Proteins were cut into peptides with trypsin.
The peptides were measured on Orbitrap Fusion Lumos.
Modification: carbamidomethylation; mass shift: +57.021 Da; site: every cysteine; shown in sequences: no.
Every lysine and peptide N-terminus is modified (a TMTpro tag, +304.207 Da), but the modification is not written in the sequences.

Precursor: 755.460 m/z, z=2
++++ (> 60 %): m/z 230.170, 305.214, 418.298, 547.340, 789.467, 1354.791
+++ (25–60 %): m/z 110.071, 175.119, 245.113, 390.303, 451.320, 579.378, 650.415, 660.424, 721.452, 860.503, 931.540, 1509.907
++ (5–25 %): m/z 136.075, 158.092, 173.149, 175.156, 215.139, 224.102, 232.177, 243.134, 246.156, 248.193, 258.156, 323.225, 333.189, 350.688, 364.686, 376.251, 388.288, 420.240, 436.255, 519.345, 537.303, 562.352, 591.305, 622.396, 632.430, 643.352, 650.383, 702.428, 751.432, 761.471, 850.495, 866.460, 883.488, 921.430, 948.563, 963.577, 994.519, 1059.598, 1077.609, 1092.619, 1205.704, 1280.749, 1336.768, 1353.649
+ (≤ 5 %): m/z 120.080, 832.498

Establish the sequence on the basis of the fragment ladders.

The precursor's neutral mass is 1508.905 Da, given m/z 755.460 and charge 2+.

Start at 19.018 (water plus a proton) and follow the y series from the C-terminus:
y1 451.320: +432.302 = K(+304.21)
y2 579.378: +128.058 = Q
y3 650.415: +71.037 = A
y4 721.452: +71.037 = A
y5 850.495: +129.043 = E
y6 963.577: +113.082 = L/I
y7 1092.619: +129.042 = E
Subtracting the last y ion from MH+: 417.29 = L/I with the terminal +304.21

We read the b series from the N-terminus, starting from a proton (1.007):
b1 418.298: +417.291 = L/I with the terminal +304.21
b2 547.340: +129.042 = E
b3 660.424: +113.084 = L/I
b4 789.467: +129.043 = E
b5 860.503: +71.036 = A
b6 931.540: +71.037 = A
b7 1059.598: +128.058 = Q
Step from the final b ion to the whole peptide (MH+ - H2O): 432.30 = K(+304.21)

The matched peptide reads LELEAAQK and has a calculated mass of 1508.906 Da. Telling L from I takes more than these masses.

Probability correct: 99%
Annotated peaks:
int EL-CO 215.139
int EL 243.134
cleaved tag 305.214
a1 390.303
b1 418.298
y1 451.320
a2 519.345
b2 547.340
y2-NH3 562.352
y2 579.378
a3 632.430
y3 650.415
b3 660.424
y4 721.452
a4 761.471
b4 789.467
y5 850.495
b5 860.503
b6 931.540
y6 963.577
b7 1059.598
y7 1092.619
prec 1509.907